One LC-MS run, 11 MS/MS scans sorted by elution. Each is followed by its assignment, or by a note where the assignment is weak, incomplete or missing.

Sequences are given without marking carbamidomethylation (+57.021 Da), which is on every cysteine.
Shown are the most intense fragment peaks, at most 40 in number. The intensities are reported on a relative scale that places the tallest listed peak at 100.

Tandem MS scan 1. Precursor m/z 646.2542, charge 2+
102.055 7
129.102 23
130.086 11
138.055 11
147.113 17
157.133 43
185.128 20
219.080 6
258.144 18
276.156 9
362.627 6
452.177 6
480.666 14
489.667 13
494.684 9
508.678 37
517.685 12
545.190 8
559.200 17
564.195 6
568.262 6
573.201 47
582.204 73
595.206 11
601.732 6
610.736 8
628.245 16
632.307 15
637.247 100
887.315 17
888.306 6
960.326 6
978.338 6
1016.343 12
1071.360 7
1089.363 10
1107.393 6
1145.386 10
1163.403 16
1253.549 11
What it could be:
- ALEGDAEYEEK, carrying a calcium ion in place of two protons (+37.947 Da) at an undetermined site: fairly confident
Protein match: Elongation factor Tu (tuf, A0ABN3ZL50)
Matched peaks:
- 102.055: imm(E)
- 129.102: y1-H2O
- 130.086: y1-NH3
- 147.113: y1
- 157.133: a2
- 185.128: b2
- 258.144: y2-H2O
- 276.156: y2
- 480.666: y8-H2O²⁺
- 489.667: y8²⁺
- 545.190: y9-H2O²⁺
- 568.262: y4
- 595.206: b6
- 601.732: y10-H2O²⁺
- 610.736: y10²⁺
- 637.247: precursor-H2O²⁺
- 887.315: b8
- 960.326: y8-H2O
- 978.338: y8
- 1016.343: b9
- 1089.363: y9-H2O
- 1107.393: y9
- 1145.386: b10

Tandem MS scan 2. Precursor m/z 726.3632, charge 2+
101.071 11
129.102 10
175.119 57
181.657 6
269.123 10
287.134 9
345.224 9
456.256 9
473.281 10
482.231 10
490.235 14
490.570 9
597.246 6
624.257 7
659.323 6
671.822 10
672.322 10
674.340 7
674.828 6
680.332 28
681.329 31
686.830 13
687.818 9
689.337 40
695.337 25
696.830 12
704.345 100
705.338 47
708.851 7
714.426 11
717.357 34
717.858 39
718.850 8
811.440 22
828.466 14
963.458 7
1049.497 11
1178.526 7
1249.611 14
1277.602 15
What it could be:
- GTQVSENLQQAVR with a sodium ion in place of a proton (+21.982 Da); the site is not settled: fairly confident
Protein match: Spore peptidoglycan hydrolase (BATR1942_18690, A0ABN3ZFU9)
Matched peaks:
- 101.071: imm(Q)
- 175.119: y1
- 269.123: b3-H2O
- 287.134: b3
- 345.224: y3
- 456.256: y4-NH3
- 473.281: y4
- 624.257: b6
- 689.337: y12-NH3²⁺
- 714.426: y6
- 717.357: precursor-H2O²⁺
- 717.858: precursor-H2O²⁺+i
- 811.440: y7-NH3
- 828.466: y7
- 1049.497: y9-NH3
- 1178.526: b11
- 1249.611: a12
- 1277.602: b12

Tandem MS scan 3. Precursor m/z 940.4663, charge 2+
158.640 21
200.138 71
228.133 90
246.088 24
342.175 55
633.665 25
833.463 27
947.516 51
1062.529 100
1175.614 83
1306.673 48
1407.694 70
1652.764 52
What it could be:
- NINMTMIN(+0.98)NTNTELKK: leaning
- NINMTMINN(+0.98)TNTELKK: doubtful
The doubt is over which residue is modified.
Protein match: Oligopeptide ABC transporter (Binding lipoprotein) (BATR1942_03350, A0ABM5LUU7)
Matched peaks for the leading candidate:
- 200.138: a2
- 228.133: b2
- 246.088: NM internal
- 342.175: b3
- 833.463: y7
- 947.516: y8
- 1062.529: y9
- 1175.614: y10
- 1306.673: y11
- 1407.694: y12
- 1652.764: y14

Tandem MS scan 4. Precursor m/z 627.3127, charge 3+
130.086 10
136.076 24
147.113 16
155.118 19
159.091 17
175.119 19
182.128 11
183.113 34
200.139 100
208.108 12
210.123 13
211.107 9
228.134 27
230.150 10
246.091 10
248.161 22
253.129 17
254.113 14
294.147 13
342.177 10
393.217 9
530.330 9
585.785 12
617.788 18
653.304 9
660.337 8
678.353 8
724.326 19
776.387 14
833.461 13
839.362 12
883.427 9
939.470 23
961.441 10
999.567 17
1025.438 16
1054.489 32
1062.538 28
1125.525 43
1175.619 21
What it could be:
- NINMTMINN(+0.98)TNTELKK: tentative
- NINMTMIN(+0.98)NTNTELKK: doubtful
The doubt is over which residue is modified.
Protein match: Oligopeptide ABC transporter (Binding lipoprotein) (BATR1942_03350, A0ABM5LUU7)
Matched peaks for the leading candidate:
- 130.086: y1-NH3
- 147.113: y1
- 200.139: a2
- 210.123: b2-H2O
- 211.107: b2-NH3
- 228.134: b2
- 342.177: b3
- 833.461: y7
- 1062.538: y9
- 1175.619: y10

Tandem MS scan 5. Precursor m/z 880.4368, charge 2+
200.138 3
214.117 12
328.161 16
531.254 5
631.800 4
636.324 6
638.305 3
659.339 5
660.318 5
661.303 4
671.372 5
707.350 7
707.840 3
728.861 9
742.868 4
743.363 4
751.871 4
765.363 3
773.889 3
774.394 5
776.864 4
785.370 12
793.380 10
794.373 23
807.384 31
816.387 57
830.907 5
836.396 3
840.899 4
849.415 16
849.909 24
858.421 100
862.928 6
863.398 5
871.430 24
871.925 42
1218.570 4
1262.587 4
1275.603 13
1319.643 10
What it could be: unknown

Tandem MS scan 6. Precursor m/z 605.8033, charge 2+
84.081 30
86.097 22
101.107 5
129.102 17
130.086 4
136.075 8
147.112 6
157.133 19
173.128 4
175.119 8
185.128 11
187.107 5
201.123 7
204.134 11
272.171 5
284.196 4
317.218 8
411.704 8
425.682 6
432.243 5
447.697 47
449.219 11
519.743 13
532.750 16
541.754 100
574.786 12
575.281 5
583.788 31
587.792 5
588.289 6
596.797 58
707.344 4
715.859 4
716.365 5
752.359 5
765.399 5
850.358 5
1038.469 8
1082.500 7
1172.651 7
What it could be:
- ALEVATGVDLGK + a calcium ion in place of two protons (+37.947 Da) (site open): tentative
Matched peaks:
- 84.081: imm(K-NH3)
- 86.097: imm(L/I)
- 101.107: imm(K)
- 129.102: y1-H2O
- 130.086: y1-NH3
- 147.112: y1
- 157.133: a2
- 185.128: b2
- 187.107: y2-NH3
- 204.134: y2
- 317.218: y3
- 432.243: y4
- 596.797: precursor-H2O²⁺

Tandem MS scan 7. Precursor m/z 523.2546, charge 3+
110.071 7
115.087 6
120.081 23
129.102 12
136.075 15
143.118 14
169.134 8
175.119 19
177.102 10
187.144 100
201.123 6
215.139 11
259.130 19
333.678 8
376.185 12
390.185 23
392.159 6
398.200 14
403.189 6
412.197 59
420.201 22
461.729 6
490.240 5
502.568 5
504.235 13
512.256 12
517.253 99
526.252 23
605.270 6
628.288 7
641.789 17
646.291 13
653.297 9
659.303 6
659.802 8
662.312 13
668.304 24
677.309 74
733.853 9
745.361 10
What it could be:
- TIASALVEVEPGGMR with a calcium ion in place of two protons (+37.947 Da) (unlocalised): fairly confident
Protein match: Oxalate decarboxylase (BATR1942_14555, A0ABN3ZFJ5)
Matched peaks:
- 175.119: y1
- 187.144: a2
- 215.139: b2
- 259.130: y5²⁺
- 420.201: y4
- 517.253: y5
- 628.288: y6-H2O
- 641.789: y12²⁺
- 646.291: y6
- 668.304: y13-H2O²⁺
- 677.309: y13²⁺
- 733.853: y14²⁺
- 745.361: y7

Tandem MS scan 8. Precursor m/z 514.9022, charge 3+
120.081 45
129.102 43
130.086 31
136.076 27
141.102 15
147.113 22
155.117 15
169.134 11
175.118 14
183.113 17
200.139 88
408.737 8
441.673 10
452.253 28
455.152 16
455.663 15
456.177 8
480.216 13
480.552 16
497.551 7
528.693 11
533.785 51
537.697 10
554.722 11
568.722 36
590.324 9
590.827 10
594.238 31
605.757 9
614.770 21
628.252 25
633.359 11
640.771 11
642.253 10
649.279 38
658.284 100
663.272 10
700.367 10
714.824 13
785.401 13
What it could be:
- NISGANWEPEFIK, carrying a calcium ion in place of two protons (+37.947 Da) at an undetermined site: tentative
Matched peaks:
- 120.081: imm(F)
- 129.102: y1-H2O
- 130.086: y1-NH3
- 147.113: y1
- 200.139: a2
- 605.757: y10-H2O²⁺
- 614.770: y10²⁺
- 633.359: y5
- 649.279: y11-H2O²⁺
- 658.284: y11²⁺
- 714.824: y12²⁺

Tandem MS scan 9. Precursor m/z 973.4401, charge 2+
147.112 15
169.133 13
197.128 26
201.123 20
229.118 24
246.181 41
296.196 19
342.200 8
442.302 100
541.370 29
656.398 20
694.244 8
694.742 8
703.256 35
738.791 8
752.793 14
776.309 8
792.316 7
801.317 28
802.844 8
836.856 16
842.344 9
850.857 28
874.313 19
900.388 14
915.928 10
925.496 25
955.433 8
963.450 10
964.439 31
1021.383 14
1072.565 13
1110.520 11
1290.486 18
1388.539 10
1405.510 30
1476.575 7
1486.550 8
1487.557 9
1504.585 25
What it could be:
- DLLSEYDFPGDDVPVVK, carrying a calcium ion in place of two protons (+37.947 Da) at an undetermined site: fairly confident
Protein match: Elongation factor Tu (tuf, A0ABN3ZL50)
Matched peaks:
- 147.112: y1
- 169.133: VP-CO internal
- 197.128: VP internal
- 201.123: a2
- 229.118: b2
- 246.181: y2
- 296.196: VPV internal
- 342.200: b3
- 442.302: y4
- 541.370: y5
- 656.398: y6
- 802.844: y14²⁺
- 874.313: b7
- 915.928: y16²⁺
- 925.496: y9
- 964.439: precursor-H2O²⁺
- 1021.383: b8
- 1072.565: y10
- 1290.486: b11
- 1405.510: b12
- 1476.575: a13
- 1504.585: b13

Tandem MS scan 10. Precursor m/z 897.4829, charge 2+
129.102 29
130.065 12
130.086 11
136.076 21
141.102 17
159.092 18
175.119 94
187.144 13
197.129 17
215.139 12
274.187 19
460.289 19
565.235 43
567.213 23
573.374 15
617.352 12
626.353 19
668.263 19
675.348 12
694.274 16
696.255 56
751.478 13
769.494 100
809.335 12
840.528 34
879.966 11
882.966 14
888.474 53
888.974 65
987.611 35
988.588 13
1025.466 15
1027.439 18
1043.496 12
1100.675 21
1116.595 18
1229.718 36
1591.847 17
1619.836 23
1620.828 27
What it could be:
- IWQDEIFAPVLSVVR with a sodium ion in place of a proton (+21.982 Da) (unlocalised): fairly confident
Protein match: Malonate-semialdehyde dehydrogenase (iolA, A0ABN3Z6U2)
Matched peaks:
- 159.092: imm(W)
- 175.119: y1
- 197.129: PV internal
- 274.187: y2
- 460.289: y4
- 565.235: b4
- 573.374: y5
- 675.348: y12-NH3²⁺
- 694.274: b5
- 751.478: y7-H2O
- 769.494: y7
- 840.528: y8
- 888.474: precursor-H2O²⁺
- 888.974: precursor-NH3²⁺
- 987.611: y9
- 1025.466: b8
- 1100.675: y10
- 1229.718: y11
- 1591.847: a14
- 1619.836: b14
- 1620.828: b14+i

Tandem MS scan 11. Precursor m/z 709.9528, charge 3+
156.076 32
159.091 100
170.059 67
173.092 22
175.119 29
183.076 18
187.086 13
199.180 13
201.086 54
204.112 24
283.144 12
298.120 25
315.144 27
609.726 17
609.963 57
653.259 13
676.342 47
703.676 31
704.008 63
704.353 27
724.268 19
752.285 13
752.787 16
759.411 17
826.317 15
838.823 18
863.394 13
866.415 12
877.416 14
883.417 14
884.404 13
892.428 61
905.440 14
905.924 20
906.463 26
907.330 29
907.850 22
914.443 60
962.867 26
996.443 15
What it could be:
- WQYFGIDLDEVSSFSCH with a calcium ion in place of two protons (+37.947 Da) (unlocalised): tentative
Matched peaks:
- 156.076: y1
- 159.091: imm(W)
- 298.120: b2-NH3
- 315.144: b2
- 609.726: y10²⁺
- 724.268: y6
- 752.285: y13²⁺
- 752.787: y13²⁺+i
- 962.867: y16-NH3²⁺

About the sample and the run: Source organism: Bacillus atrophaeus ATCC 9372. Shotgun proteomics was used to catalogue the proteome of Bacillus atrophaeus spores, a biological indicator used to test decontamination procedures. Four spore protein samples were analysed. The sample: strain: ATCC 9372; material: spores; extract: SDS-PAGE single band, trypsin digest. For digestion, trypsin was used. Which instrument? Q Exactive HF.